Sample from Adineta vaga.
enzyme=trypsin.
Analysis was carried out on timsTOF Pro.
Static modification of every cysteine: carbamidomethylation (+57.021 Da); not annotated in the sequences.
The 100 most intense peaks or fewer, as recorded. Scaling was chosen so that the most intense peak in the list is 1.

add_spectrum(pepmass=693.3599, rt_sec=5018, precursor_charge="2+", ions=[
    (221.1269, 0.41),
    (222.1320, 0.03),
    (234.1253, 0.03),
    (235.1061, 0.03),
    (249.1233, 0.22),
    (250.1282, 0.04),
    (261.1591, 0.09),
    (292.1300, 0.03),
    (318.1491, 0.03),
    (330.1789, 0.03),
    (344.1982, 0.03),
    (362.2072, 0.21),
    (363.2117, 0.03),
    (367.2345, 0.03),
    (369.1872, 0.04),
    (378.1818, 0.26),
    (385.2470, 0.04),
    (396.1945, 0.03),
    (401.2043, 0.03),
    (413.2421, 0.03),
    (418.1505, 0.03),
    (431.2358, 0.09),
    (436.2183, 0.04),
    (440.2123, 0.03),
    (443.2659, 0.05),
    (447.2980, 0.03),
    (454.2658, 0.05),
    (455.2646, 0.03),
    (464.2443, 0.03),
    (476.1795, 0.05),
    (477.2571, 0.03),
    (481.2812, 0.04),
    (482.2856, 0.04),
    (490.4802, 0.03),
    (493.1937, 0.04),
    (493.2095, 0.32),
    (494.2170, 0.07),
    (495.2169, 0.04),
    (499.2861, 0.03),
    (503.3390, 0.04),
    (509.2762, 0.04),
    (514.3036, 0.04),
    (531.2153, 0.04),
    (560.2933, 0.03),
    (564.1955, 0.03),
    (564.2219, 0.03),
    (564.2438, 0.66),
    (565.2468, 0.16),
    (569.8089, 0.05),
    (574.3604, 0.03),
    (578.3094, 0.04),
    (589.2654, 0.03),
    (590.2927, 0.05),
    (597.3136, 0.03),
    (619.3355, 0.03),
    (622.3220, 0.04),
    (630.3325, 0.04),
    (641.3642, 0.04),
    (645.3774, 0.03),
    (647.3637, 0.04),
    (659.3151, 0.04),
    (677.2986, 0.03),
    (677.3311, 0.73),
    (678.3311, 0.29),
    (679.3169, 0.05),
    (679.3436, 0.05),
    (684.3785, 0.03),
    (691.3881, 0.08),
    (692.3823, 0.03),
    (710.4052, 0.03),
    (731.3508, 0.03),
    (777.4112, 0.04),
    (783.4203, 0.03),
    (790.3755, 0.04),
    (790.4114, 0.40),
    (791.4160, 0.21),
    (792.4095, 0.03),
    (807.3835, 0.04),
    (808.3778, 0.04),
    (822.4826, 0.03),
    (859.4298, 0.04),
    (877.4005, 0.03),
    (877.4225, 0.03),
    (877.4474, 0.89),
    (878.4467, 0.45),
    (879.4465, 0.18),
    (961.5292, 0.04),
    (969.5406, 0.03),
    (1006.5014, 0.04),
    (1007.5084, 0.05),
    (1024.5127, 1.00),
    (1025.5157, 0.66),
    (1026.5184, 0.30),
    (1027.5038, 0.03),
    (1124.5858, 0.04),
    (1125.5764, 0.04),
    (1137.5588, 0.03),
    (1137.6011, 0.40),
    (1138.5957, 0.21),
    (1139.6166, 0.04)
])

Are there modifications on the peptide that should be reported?
No modifications to list.

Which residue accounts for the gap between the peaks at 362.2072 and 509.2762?
A difference of 147.0690 is observed; it matches phenylalanine (F), residue mass 147.0684.

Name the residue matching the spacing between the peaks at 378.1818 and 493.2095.
Taking the difference yields 115.0277, in agreement with aspartate (D), residue mass 115.0269.

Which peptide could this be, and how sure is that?
TFIFSLLADCAK
Match confidence: 99%
Other possibilities: -

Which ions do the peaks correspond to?
378.1818 -> y3 | 493.2095 -> y4 | 564.2438 -> y5 | 677.3311 -> y6 | 790.4114 -> y7 | 877.4474 -> y8 | 1024.5127 -> y9 | 1137.6011 -> y10 | 249.1233 -> b2 | 362.2072 -> b3 | 509.2762 -> b4 | 822.4826 -> b7 | 476.1795 -> y4-NH3 | 659.3151 -> y6-H2O | 859.4298 -> y8-H2O | 1006.5014 -> y9-H2O | 560.2933 -> y10-H2O 2+ | 344.1982 -> b3-H2O | 691.3881 -> b6-H2O | 221.1269 -> a2 | 481.2812 -> a4 | 235.1061 -> int(FS) | 261.1591 -> int(FI) | 385.2470 -> int(SLLA) | 413.2421 -> int(LLAD) | 222.1320 -> a2 isotope | 250.1282 -> b2 isotope | 363.2117 -> b3 isotope | 494.2170 -> y4 isotope | 495.2169 -> y4 2nd isotope | 565.2468 -> y5 isotope | 678.3311 -> y6 isotope | 791.4160 -> y7 isotope | 878.4467 -> y8 isotope | 879.4465 -> y8 2nd isotope | 1025.5157 -> y9 isotope | 1026.5184 -> y9 2nd isotope | 1138.5957 -> y10 isotope

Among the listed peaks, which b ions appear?
b2, b3, b4 and b7.

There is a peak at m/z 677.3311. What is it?
At m/z 677.3311: y6, corresponding to the last 6 residues (LADCAK), charge 1+.

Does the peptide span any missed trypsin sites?
None.

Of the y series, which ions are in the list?
y3, y4, y5, y6, y7, y8, y9 and y10.